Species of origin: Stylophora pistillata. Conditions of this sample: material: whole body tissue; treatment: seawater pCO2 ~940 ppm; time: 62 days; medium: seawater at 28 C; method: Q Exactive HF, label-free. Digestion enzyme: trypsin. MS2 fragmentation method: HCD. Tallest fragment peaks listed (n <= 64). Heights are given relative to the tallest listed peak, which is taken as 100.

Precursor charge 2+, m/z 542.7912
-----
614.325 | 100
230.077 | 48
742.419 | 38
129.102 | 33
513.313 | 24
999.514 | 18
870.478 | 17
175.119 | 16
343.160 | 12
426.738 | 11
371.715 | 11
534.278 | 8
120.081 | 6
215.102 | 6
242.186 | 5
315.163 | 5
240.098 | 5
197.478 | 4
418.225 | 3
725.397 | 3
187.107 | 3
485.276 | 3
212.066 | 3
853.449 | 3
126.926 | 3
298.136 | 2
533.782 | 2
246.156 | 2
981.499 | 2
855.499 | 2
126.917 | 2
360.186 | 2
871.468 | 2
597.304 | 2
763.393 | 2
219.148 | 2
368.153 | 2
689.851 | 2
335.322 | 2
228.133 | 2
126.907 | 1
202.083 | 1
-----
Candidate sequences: {"DNIKPQVDR": "secure"}
PTMs: none
Chemical formula: C45H77N15O16
Monoisotopic mass: 1083.5673 Da
Precursor mass error: +0.5 ppm
Share of listed intensity explained: 64%
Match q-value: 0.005
Protein: Adenosylhomocysteinase (ahcy-b, A0A2B4SSI8)
Observed mass: 1083.568 Da
Order not fixed by the main ion series: P5-D8
Fragment matches: y1 = 175.119, internal-VD-CO = 187.107, a2 = 202.083, b2-H2O = 212.066, internal-VD = 215.102, internal-NI = 228.133, b2 = 230.077, internal-IK = 242.186, a3 = 315.163, b3 = 343.160, y6++ = 371.715, y8++ = 485.276, precursor-H2O++ = 533.782, precursor-NH3++ = 534.278, y5 = 614.325, y6-NH3 = 725.397, y6 = 742.419, y7 = 855.499